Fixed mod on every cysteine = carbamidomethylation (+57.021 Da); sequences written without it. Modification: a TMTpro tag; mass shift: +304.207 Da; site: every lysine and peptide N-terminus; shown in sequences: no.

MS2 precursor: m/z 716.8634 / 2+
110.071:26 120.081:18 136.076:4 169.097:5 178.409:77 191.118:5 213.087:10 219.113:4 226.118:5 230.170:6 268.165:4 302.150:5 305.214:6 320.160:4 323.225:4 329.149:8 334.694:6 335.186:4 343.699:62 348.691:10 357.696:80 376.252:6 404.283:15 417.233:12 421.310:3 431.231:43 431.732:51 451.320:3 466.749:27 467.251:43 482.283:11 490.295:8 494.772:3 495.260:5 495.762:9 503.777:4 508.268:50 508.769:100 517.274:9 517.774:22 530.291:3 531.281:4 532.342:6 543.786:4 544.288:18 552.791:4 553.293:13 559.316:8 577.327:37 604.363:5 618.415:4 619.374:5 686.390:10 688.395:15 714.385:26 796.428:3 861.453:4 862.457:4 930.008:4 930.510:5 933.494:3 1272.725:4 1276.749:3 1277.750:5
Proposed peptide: ANSHFATAFY, 0.99
Mods: only the fixed ones; Elemental formula: C61[13C]7H94N14[15N]2O18; Error: +1.0 ppm; Intensity explained: 33%; Source protein: Antithrombin-III (SERPINC1, P41361); Residues: 87-96; Protein's organism: Bos taurus; Stretches of unproven order: F9-Y10
Identified fragments: H immonium 110.071 | F immonium 120.081 | Y immonium 136.076 | int FA-CO 191.118 | int FA 219.113 | int FAT-H2O 302.150 | intact tag 305.214 | int FAT 320.160 | y2+ 329.149 | b1+ 376.252 | b5++ 431.231 | b6++ 466.749 | b2+ 490.295 | b7-H2O++ 508.268 | b7++ 517.274 | b8-H2O++ 543.786 | b8++ 552.791 | b3-H2O+ 559.316 | b3+ 577.327 | a4+ 686.390 | b4+ 714.385 | b5+ 861.453 | b5+ isotope 862.457

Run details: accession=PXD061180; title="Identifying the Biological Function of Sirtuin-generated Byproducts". Sample source (organism): Homo sapiens. The sample: strain: HCT116; material: cell lysate; extract: soluble fraction after 48-58 °C heat gradient; multiplexed treatments: water control, O-acetyl-ADP-ribose, ADP-ribose, nicotinamide, NAD, AMP (1 mM each). Proteins were digested with trypsin. MS2 spectra: HCD, acquired on Orbitrap Fusion Lumos.